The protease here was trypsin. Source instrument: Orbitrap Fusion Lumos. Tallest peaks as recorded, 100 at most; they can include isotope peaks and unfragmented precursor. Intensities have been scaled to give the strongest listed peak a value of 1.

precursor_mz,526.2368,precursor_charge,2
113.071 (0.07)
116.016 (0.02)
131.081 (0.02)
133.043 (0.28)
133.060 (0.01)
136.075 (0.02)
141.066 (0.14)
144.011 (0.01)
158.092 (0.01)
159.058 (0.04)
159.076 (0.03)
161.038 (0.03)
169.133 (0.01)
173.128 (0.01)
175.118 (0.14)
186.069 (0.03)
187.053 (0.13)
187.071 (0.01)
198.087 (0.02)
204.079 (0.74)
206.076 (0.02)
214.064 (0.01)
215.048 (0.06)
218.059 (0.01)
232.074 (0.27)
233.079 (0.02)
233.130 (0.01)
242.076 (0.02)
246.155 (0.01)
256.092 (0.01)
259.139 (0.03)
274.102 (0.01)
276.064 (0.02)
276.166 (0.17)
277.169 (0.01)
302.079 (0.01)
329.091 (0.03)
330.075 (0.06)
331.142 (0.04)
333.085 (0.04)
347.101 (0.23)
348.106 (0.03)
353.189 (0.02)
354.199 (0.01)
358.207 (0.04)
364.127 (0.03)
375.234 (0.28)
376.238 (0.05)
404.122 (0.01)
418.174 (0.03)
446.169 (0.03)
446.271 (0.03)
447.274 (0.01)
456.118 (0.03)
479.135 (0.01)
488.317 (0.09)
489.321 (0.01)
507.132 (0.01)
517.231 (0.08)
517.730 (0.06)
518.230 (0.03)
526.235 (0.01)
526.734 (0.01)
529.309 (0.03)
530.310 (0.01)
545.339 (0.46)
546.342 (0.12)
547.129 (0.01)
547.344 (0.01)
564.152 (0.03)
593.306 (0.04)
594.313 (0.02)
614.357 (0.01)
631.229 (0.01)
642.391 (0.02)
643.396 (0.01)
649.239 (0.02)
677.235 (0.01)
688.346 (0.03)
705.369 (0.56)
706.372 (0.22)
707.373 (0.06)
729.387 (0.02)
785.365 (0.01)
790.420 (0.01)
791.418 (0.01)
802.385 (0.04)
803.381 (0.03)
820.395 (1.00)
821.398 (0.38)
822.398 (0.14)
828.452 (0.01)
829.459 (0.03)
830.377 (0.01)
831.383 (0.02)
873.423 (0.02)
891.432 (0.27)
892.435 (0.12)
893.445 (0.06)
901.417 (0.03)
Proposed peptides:
1. C[+57.0215]ADC[+57.0215]GIVTR, 0.99
Chemical formula: C40H70N14O15S2; Precursor mass error: +0.4 ppm; Neutral mass: 1050.459 Da; Order taken from the database: none
Fragment assignments:
a1	133.043
y1-NH3	158.092
int AD-CO	159.076
y1	175.118
int AD	187.071
a2	204.079
b2-H2O	214.064
int C[+57.0215]G	218.059
b2	232.074
b2 13C	233.079
y2-NH3	259.139
int DC[+57.0215]	276.064
y2	276.166
y2 13C	277.169
b3-H2O	329.091
int C[+57.0215]GI	331.142
int DC[+57.0215]G	333.085
b3	347.101
b3 13C	348.106
y6++	353.189
y3-NH3	358.207
y3	375.234
y3 13C	376.238
int ADC[+57.0215]G	404.122
int DC[+57.0215]GI	446.169
a4	479.135
y4	488.317
y4 13C	489.321
b4	507.132
precursor-H2O++	517.231
precursor-H2O++ 13C	517.730
precursor-H2O++ 13C2	518.230
precursor++	526.235
precursor++ 13C	526.734
y5	545.339
y5 13C	546.342
y5 13C2	547.344
b5	564.152
a6	649.239
b6	677.235
y6-NH3	688.346
y6	705.369
y6 13C	706.372
y6 13C2	707.373
y7-H2O	802.385
y7-H2O 13C	803.381
y7	820.395
y7 13C	821.398
y7 13C2	822.398
y8-H2O	873.423
y8	891.432
y8 13C	892.435
y8 13C2	893.445